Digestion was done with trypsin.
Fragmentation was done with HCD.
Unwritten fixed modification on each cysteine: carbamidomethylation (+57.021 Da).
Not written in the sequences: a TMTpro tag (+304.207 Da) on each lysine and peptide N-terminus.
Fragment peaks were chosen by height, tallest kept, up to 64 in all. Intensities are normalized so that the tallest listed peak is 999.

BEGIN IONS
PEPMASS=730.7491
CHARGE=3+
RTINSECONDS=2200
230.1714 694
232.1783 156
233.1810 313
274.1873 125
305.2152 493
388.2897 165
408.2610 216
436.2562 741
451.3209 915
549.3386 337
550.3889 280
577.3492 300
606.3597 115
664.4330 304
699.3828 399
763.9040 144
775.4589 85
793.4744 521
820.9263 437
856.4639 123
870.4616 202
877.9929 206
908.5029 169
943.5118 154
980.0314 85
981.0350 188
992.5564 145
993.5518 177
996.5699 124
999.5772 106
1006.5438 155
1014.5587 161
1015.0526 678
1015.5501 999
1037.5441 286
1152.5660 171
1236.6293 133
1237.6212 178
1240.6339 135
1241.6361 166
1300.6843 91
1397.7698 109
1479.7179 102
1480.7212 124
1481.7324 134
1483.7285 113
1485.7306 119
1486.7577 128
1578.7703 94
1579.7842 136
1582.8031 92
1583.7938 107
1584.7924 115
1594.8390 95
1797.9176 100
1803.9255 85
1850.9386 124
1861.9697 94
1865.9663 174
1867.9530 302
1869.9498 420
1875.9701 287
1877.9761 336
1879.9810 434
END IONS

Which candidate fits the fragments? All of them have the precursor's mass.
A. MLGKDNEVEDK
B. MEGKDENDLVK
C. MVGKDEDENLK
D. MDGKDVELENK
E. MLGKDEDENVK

E, which is MLGKDEDENVK. Matches (b and y ions) = 9 for A, 6 for B, 4 for C, 4 for D and 17 for E.

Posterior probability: 99%
Ions assigned:
* 305.22 = intact tag
* 408.26 = a1
* 436.26 = b1
* 451.32 = y1
* 549.34 = b2
* 550.39 = y2
* 577.35 = b5^2
* 606.36 = b3
* 664.43 = y3
* 699.38 = b7^2
* 763.90 = b8^2
* 775.46 = y4-H2O
* 793.47 = y4
* 820.93 = b9^2
* 870.46 = b10^2
* 877.99 = y10^2
* 908.50 = y5
* 1037.54 = y6
* 1152.57 = y7
* 1397.77 = b7